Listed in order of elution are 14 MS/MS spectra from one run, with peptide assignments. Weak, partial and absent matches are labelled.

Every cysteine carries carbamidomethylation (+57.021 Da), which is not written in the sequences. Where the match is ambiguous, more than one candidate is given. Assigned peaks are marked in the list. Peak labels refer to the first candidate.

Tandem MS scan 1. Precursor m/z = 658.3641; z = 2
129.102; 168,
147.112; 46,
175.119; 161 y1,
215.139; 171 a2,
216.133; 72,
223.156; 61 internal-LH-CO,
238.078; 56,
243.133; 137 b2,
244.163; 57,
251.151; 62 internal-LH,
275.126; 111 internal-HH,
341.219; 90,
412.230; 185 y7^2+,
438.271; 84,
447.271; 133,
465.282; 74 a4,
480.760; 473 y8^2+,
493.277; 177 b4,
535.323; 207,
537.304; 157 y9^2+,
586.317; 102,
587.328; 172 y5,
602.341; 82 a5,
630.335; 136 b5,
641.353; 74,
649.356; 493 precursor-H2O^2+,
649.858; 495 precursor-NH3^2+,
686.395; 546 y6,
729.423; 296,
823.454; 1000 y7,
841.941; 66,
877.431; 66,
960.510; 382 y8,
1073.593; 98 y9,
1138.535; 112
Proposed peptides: {"EILHHVNQAVR": "near certain, 99%"}
PTMs: none
Backbone bonds with an ion: 6 of 10
Protein: Rho guanine nucleotide exchange factor 1 (ARHGEF1, Q92888)
Position in protein: 597-607
Neutral mass: 1314.714 Da
Residues whose order the peaks leave open: E1-I2, N7-V10

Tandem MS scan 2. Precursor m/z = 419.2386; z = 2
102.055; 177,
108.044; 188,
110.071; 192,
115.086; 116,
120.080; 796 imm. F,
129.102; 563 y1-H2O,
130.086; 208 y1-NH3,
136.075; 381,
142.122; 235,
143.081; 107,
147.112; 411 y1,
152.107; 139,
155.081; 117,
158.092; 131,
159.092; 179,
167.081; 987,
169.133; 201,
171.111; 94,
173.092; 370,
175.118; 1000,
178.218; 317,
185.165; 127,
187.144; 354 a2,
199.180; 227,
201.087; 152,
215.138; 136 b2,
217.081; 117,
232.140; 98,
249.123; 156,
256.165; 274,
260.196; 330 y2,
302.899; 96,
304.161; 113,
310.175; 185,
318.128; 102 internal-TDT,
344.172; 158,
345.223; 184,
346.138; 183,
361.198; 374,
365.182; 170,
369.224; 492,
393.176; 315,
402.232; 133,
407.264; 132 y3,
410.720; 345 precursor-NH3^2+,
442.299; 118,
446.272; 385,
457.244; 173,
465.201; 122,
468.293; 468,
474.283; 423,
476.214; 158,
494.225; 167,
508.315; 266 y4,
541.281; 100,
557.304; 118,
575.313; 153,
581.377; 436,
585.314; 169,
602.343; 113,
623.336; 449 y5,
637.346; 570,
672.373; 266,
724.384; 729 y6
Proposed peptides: {"LTDTFLK": "near certain, 99%"}
PTMs: none
Backbone bonds with an ion: 6 of 6
Protein: Trafficking protein particle complex subunit 13 (TRAPPC13, A5PLN9)
Position in protein: 389-395
Neutral mass: 836.463 Da
Residues whose order the peaks leave open: none

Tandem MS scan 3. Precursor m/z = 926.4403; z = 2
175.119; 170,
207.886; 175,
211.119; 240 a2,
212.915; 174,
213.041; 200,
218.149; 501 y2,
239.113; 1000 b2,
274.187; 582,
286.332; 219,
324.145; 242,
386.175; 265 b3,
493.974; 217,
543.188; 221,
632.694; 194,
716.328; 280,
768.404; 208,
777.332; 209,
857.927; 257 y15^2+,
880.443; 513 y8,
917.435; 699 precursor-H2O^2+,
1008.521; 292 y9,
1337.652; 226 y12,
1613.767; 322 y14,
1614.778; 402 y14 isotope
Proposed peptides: {"HTFEEAEKGFDETLAK": "very likely, 90%"}
PTMs: none
Backbone bonds with an ion: 7 of 15
Protein: Serine/threonine-protein kinase mTOR (MTOR, P42345)
Position in protein: 236-251
Neutral mass: 1850.866 Da
Residues whose order the peaks leave open: E5-E7, G9-L14, A15-K16

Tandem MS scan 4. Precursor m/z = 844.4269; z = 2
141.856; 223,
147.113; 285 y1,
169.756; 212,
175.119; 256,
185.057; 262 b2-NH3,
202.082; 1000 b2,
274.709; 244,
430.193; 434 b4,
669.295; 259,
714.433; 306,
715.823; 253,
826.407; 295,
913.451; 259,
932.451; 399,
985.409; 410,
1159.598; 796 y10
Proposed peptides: {"SNIDVNINSQEEVVK": "very likely, 90%"}
PTMs: none
Backbone bonds with an ion: 4 of 14
Protein: Band 4.1-like protein 5 (EPB41L5, Q9HCM4)
Position in protein: 524-538
Neutral mass: 1686.839 Da
Residues whose order the peaks leave open: S1-N2, I3-D4, N6-V14

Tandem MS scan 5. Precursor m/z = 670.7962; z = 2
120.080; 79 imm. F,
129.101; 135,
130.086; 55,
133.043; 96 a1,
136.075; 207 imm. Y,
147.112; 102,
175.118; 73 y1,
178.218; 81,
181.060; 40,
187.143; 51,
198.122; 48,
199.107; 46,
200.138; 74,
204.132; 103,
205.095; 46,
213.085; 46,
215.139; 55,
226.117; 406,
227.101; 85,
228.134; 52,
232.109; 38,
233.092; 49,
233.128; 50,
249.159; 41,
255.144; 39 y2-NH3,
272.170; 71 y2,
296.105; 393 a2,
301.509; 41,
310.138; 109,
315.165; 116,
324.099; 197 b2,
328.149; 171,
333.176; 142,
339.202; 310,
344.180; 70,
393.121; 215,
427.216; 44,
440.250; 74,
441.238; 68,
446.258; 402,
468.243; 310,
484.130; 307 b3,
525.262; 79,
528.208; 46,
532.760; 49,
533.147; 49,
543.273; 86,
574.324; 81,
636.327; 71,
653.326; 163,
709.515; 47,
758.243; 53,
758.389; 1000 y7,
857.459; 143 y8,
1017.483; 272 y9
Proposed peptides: {"CYCVPGFQGPR": "near certain, 99%"}
PTMs: only the fixed ones
Backbone bonds with an ion: 5 of 10
Protein: Protein crumbs homolog 2 (CRB2, Q5IJ48)
Position in protein: 94-104
Neutral mass: 1339.578 Da
Residues whose order the peaks leave open: C1-Y2, P5-G9

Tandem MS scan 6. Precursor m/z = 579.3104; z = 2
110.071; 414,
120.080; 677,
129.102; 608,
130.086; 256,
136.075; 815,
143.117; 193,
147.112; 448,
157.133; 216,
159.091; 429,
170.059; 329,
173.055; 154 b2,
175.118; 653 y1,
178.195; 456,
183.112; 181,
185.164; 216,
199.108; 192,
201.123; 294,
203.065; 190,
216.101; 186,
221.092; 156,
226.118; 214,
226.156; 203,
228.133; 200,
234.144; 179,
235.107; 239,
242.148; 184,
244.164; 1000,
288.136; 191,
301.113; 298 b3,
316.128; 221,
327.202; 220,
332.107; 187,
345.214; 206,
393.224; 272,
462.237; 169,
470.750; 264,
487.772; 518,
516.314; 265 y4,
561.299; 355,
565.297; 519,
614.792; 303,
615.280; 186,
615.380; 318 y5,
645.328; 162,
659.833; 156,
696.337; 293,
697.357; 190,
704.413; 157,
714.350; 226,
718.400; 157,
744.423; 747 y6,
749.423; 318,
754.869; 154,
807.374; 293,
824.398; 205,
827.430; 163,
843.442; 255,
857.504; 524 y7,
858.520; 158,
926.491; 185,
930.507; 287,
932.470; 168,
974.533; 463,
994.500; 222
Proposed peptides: {"DGQLEVILDR": "near certain, 99%"}
PTMs: none
Backbone bonds with an ion: 6 of 9
Protein: Alpha-mannosidase 2x (MAN2A2, P49641)
Position in protein: 953-962
Neutral mass: 1156.606 Da
Residues whose order the peaks leave open: D1-G2, I7-D9

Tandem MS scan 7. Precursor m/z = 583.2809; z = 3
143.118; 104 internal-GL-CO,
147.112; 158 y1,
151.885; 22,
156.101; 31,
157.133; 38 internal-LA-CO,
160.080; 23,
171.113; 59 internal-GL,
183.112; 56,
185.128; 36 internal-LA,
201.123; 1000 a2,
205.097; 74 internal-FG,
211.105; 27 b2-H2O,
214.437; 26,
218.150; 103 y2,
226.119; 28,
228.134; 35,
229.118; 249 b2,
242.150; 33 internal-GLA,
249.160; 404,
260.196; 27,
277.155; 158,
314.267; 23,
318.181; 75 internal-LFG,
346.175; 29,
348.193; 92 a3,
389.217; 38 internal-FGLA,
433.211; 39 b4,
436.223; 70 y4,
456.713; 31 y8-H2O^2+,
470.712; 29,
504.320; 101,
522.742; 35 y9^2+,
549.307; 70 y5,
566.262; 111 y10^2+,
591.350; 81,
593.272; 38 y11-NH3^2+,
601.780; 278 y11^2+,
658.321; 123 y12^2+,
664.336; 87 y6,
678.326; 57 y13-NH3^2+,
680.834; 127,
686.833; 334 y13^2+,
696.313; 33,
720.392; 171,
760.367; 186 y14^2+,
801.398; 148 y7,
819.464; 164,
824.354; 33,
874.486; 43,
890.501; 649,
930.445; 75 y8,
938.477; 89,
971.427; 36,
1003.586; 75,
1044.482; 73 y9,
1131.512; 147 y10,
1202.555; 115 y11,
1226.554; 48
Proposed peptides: {"DLFGLASNEHDLSMAK": "near certain, 99%"}
PTMs: none
Backbone bonds with an ion: 13 of 15
Protein: DCC-interacting protein 13-beta (APPL2, Q8NEU8)
Position in protein: 131-146
Neutral mass: 1746.821 Da
Residues whose order the peaks leave open: D1-L2, S13-M14
Further peaks fit a co-eluting peptide: YLAVESPFLK, charge 2, m/z 583.83; its peaks: y2 260.196, b2 277.155, y4 504.320, y5 591.350, y6 720.392, y7 819.464, y8 890.501, y9 1003.586

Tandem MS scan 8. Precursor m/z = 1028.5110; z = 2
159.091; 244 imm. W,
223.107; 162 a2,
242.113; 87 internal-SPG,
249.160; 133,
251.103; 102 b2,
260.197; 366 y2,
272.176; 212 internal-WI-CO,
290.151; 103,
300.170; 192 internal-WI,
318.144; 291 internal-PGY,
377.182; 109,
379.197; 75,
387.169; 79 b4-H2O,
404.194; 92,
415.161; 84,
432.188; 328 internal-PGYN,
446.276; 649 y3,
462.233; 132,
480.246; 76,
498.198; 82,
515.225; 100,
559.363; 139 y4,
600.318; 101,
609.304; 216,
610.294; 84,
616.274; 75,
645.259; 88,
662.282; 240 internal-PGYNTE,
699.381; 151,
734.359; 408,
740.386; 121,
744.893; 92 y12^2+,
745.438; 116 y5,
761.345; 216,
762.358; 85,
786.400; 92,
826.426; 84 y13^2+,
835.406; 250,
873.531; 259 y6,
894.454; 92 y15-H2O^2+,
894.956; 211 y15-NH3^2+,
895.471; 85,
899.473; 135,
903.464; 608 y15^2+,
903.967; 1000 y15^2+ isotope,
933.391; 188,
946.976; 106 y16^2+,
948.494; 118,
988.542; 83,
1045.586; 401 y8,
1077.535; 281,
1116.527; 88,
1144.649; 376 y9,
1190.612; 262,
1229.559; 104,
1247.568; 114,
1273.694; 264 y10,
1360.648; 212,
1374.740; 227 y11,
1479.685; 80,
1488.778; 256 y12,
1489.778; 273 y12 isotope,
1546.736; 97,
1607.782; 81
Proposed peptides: {"YSPGYNTEVGDKWIWLK": "near certain, 99%"}
PTMs: none
Backbone bonds with an ion: 13 of 16
Protein: NADH dehydrogenase [ubiquinone] 1 alpha subcomplex subunit 10, mitochondrial (NDUFA10, O95299)
Position in protein: 339-355
Neutral mass: 2055.007 Da
Residues whose order the peaks leave open: P3-G4, G10-D11, L16-K17

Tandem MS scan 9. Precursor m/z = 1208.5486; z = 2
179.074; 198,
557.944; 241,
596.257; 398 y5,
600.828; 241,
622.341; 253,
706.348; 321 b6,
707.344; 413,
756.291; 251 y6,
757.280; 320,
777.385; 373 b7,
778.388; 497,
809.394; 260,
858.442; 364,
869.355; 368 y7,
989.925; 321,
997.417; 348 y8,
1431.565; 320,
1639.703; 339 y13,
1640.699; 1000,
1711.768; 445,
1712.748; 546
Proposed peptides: {"TPLQHEAPLWMDQLCTGCMK": "very likely, 90%"}
PTMs: only the fixed ones
Backbone bonds with an ion: 6 of 19
Protein: 5'-nucleotidase domain-containing protein 2 (NT5DC2, Q9H857)
Position in protein: 490-509
Neutral mass: 2415.083 Da
Residues whose order the peaks leave open: T1-E6, P8-D12, T16-K20

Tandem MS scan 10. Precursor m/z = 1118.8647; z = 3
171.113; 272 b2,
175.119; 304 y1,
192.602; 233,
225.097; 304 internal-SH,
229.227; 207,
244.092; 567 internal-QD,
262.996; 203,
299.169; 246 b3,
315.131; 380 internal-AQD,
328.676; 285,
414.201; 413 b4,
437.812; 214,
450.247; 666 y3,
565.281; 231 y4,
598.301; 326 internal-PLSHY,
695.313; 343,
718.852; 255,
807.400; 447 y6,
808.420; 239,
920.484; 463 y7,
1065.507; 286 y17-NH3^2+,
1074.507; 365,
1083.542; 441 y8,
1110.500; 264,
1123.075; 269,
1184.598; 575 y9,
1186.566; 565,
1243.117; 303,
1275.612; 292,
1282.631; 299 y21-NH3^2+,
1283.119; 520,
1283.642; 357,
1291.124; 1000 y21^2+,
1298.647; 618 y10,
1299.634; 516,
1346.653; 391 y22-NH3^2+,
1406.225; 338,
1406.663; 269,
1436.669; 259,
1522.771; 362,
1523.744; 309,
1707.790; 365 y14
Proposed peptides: {"VAQDMTQPLSHYYINASHNTYLIEDQFR": "very likely, 90%"}
PTMs: none
Backbone bonds with an ion: 13 of 27
Protein: Inactive phospholipase C-like protein 1 (PLCL1, Q15111)
Position in protein: 396-423
Neutral mass: 3353.572 Da
Residues whose order the peaks leave open: V1-A2, M5-Q7, P8-I14, N15-H18, I23-E24, Q26-F27

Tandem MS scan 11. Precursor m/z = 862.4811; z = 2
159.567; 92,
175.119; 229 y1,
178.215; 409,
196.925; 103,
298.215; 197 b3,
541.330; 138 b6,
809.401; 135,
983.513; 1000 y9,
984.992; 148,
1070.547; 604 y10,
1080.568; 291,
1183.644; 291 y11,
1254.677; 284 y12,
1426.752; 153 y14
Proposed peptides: {"ALLATALSPPGLSDIER": "very likely, 90%"}
PTMs: none
Backbone bonds with an ion: 6 of 16
Protein: ATP-dependent RNA helicase TDRD9 (TDRD9, Q8NDG6)
Position in protein: 548-564
Neutral mass: 1722.948 Da
Residues whose order the peaks leave open: A1-L3, A4-T5, P9-E16

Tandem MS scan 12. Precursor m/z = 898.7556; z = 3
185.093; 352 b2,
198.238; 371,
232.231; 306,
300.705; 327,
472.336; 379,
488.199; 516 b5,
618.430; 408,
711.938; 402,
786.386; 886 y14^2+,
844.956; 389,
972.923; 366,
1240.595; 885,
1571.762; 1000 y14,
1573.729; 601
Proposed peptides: {"SPSTDIFDM(ox)IPFSPISHQSSMPTR": "toss-up, 60%", "anything else": "toss-up, 40%"}
Neutral mass: 2693.245 Da

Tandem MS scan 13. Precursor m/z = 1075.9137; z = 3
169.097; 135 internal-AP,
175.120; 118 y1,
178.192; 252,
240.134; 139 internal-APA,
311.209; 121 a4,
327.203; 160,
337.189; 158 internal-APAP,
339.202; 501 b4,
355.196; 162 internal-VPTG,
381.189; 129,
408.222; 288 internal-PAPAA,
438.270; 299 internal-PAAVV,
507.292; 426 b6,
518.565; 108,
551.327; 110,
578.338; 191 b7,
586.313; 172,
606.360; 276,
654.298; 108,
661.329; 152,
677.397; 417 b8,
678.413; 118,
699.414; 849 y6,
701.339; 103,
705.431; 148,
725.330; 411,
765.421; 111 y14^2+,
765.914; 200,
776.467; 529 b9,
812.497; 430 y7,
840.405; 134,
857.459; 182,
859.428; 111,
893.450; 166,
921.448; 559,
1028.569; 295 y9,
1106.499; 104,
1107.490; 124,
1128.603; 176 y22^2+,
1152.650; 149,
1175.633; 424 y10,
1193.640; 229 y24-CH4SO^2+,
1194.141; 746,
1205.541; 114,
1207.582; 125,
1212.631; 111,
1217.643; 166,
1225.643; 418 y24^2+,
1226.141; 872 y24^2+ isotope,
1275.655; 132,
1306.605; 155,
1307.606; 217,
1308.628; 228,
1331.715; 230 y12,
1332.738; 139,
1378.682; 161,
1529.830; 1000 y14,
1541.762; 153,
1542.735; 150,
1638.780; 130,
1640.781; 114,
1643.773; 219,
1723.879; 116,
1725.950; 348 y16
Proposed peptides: {"VAPAPAAVVPPTGPGM(ox)APVPTGVFTDIPISNIR": "very likely, 90%"}
PTMs: oxidation on M16
Backbone bonds with an ion: 14 of 32
Protein: Dihydrolipoyllysine-residue acetyltransferase component of pyruvate dehydrogenase complex, mitochondrial (DLAT, P10515)
Position in protein: 397-429
Neutral mass: 3224.719 Da
Residues whose order the peaks leave open: V1-A4, P5-A6, T12-A17, P18-V19, P20-T21, G22-V23, T25-D26, P28-I32

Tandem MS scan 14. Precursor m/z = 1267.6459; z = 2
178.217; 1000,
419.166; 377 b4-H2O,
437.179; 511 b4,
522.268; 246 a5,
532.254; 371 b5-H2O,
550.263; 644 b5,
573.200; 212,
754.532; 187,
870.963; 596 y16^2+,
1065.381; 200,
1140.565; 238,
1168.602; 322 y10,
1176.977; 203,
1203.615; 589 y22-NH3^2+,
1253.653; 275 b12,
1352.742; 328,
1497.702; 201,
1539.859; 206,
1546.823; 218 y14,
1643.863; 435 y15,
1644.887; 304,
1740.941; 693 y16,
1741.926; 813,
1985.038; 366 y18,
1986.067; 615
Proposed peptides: {"(pyro)-QSHTLPFPPPPALPFYPASAYPR": "very likely, 90%"}
PTMs: cyclisation to pyroglutamate on the N-terminus
Backbone bonds with an ion: 7 of 22
Protein: Constitutive coactivator of PPAR-gamma-like protein 1 (FAM120A, Q9NZB2)
Position in protein: 851-873
Neutral mass: 2533.277 Da
Residues whose order the peaks leave open: Q1-T4, P6-F7, P10-A12, P14-R23

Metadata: The material is from Homo sapiens. Recorded for this sample: material: retinal pigment epithelium, organelle-enriched fraction; clinical group: no AMD (Minnesota Grading System stage 1). Peptides were produced with trypsin as the protease. The spectra were recorded on Orbitrap Fusion Lumos.